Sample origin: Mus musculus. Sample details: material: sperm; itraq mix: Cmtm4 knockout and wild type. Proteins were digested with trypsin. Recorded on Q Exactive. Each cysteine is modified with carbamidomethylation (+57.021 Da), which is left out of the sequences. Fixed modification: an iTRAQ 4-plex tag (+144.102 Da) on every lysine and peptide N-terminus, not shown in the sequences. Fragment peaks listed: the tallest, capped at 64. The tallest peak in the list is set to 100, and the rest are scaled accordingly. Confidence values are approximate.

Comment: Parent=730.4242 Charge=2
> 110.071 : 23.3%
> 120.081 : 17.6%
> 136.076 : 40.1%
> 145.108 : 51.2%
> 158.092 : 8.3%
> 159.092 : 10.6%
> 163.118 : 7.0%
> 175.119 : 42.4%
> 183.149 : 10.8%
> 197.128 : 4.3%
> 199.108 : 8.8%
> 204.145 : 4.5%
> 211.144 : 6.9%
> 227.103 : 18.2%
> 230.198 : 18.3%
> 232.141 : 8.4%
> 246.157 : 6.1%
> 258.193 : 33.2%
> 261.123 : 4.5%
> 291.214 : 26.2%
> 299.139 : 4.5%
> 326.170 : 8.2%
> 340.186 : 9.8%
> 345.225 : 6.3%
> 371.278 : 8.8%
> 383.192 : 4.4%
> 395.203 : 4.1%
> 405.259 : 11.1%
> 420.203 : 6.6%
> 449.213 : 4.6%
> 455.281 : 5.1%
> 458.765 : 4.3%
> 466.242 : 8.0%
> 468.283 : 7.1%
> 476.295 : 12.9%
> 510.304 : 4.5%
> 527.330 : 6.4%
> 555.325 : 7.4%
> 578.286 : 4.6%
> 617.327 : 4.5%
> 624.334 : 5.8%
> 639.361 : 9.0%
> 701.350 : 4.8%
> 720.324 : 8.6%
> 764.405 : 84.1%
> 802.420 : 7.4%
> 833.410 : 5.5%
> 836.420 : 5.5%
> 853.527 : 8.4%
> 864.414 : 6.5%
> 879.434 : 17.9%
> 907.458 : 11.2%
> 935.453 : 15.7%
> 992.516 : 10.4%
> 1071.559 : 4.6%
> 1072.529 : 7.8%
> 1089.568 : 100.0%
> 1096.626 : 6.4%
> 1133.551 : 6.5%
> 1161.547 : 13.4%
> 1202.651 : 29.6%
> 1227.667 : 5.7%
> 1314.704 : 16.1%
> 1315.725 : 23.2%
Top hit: ILPLDGLQAGYR (secure, 99%)
Modifications: only the fixed ones | Molecular formula: C64[13C]3H110N17[15N]O18 | Calculated monoisotopic mass: 1458.8316 Da | Matched intensity: 56% | Backbone bonds with an ion: 8 of 11 | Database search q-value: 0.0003
Assignments: 136.076 is imm. Y; 145.108 is tag ion; 158.092 is y1-17; 175.119 is y1; 183.149 is internal-LP-28; 211.144 is internal-LP; 230.198 is a1; 258.193 is b1; 326.170 is internal-PLD; 371.278 is b2; 383.192 is internal-PLDG; 395.203 is y3; 449.213 is y4-17; 466.242 is y4; 624.334 is internal-PLDGLQ; 764.405 is y7; 879.434 is y8; 992.516 is y9; 1071.559 is y10-18; 1089.568 is y10; 1202.651 is y11